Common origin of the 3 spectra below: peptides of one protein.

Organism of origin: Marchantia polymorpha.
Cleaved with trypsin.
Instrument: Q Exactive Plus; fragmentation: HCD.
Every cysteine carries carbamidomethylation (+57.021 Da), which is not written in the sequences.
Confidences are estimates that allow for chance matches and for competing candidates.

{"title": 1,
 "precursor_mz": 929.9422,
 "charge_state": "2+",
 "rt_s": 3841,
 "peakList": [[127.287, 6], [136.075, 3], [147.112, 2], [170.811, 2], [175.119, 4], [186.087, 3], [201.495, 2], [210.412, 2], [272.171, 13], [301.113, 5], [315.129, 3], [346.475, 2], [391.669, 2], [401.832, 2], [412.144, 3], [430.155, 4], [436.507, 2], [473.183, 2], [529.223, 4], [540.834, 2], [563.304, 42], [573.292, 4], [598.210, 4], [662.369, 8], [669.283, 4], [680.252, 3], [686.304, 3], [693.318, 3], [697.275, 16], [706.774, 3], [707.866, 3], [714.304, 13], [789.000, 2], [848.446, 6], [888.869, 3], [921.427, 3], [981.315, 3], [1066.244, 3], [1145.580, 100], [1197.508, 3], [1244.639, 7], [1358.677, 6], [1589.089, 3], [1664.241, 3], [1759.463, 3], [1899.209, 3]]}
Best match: GQDAENVPEAWVPGHPR
How sure: fairly high
Next best: GQDEANVPEAWVPGHPR (very low)
The order of two neighbouring residues is in doubt.
Fragment assignments, assuming the first: 175.119 is y1; 186.087 is b2; 272.171 is y2; 301.113 is b3; 315.129 is int(QDA); 430.155 is int(DAEN); 563.304 is y5; 573.292 is y10^2+; 598.210 is b6-NH3; 662.369 is y6; 686.304 is a7; 697.275 is b7-NH3; 714.304 is b7; 848.446 is y7; 921.427 is prec-NH3^2+; 1145.580 is y10; 1197.508 is b11; 1244.639 is y11; 1358.677 is y12

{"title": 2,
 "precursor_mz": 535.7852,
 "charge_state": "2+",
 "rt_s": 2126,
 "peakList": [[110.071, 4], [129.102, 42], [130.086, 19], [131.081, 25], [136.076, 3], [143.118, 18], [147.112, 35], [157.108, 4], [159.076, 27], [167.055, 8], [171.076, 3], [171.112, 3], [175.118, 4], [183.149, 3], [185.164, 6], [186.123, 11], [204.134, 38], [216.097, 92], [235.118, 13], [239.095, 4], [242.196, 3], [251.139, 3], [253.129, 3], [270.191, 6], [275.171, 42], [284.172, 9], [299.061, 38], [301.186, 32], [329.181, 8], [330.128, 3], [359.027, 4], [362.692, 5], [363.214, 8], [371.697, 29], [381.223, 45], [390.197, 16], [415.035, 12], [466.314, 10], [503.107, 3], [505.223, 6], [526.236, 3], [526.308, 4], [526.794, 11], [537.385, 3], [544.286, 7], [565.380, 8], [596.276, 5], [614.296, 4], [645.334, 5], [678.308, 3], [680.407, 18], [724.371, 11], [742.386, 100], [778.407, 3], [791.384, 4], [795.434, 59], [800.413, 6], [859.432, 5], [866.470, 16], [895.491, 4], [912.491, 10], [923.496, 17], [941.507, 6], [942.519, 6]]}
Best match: SAGLPTYPHK
How sure: high
Fragment assignments: 110.071 is immonium H; 129.102 is y1-H2O; 130.086 is y1-NH3; 131.081 is a2; 136.076 is immonium Y; 143.118 is int(GL-CO); 147.112 is y1; 159.076 is b2; 171.112 is int(GL); 216.097 is b3; 235.118 is int(PH); 284.172 is y2; 301.186 is a4; 329.181 is b4; 362.692 is y6-H2O^2+; 363.214 is y3-H2O; 371.697 is y6^2+; 381.223 is y3; 544.286 is y4; 645.334 is y5; 724.371 is y6-H2O; 742.386 is y6; 912.491 is y8
Likely also present: RLPVVDDAGK (2+), giving 204.134 is y2; 270.191 is b2; 275.171 is y3; 390.197 is y4; 466.314 is b4; 505.223 is y5; 565.380 is b5; 680.407 is b6; 795.434 is b7; 800.413 is y8; 866.470 is b8; 923.496 is b9

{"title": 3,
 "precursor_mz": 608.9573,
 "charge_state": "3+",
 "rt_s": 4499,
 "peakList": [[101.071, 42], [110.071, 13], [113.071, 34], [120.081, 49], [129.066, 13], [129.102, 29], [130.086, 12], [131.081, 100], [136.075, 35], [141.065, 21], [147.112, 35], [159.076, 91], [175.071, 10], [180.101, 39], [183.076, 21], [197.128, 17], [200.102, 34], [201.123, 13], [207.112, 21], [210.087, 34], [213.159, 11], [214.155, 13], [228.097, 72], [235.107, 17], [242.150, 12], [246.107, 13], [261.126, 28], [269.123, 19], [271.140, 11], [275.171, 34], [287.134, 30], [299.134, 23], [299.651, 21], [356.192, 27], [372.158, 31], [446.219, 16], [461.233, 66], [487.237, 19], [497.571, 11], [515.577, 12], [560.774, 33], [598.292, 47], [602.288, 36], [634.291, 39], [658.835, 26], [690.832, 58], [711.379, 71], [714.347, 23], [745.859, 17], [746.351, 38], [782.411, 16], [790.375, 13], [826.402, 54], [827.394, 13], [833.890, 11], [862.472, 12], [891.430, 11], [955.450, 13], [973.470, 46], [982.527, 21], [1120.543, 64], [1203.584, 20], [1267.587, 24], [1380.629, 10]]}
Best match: ASSAQLM[+15.9949]FFDLHGEGAK
How sure: high
Fragment assignments: 101.071 is immonium Q; 110.071 is immonium H; 120.081 is immonium F; 129.066 is int(GA); 129.102 is y1-H2O; 130.086 is y1-NH3; 131.081 is a2; 141.065 is b2-H2O; 147.112 is y1; 159.076 is b2; 175.071 is int(SS); 200.102 is int(AQ); 201.123 is y2-NH3; 214.155 is int(QL-CO); 228.097 is b3-H2O; 242.150 is int(QL); 246.107 is b3; 261.126 is int(LM[+15.9949]); 269.123 is int(SAQ-H2O); 275.171 is y3; 287.134 is int(SAQ); 299.134 is b4-H2O; 299.651 is y6^2+; 356.192 is y7^2+; 461.233 is y5; 487.237 is y9^2+; 560.774 is y10^2+; 598.292 is y6; 602.288 is y11-CH4SO^2+; 634.291 is y11^2+; 658.835 is y12-CH4SO^2+; 690.832 is y12^2+; 711.379 is y7; 745.859 is y13-H2O^2+; 746.351 is y13-NH3^2+; 790.375 is y14^2+; 826.402 is y8; 833.890 is y15^2+; 955.450 is y9-H2O; 973.470 is y9; 1120.543 is y10; 1267.587 is y11

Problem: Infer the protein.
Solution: Lysine--tRNA ligase (AXG93_1862s1350, A0A176W7Y4).

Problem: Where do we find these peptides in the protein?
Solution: SAGLPTYPHK (97-106), ASSAQLMFFDLHGEGAK (145-161), GQDAENVPEAWVPGHPR (237-253).

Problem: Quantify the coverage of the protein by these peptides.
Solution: 44/626 residues (7%).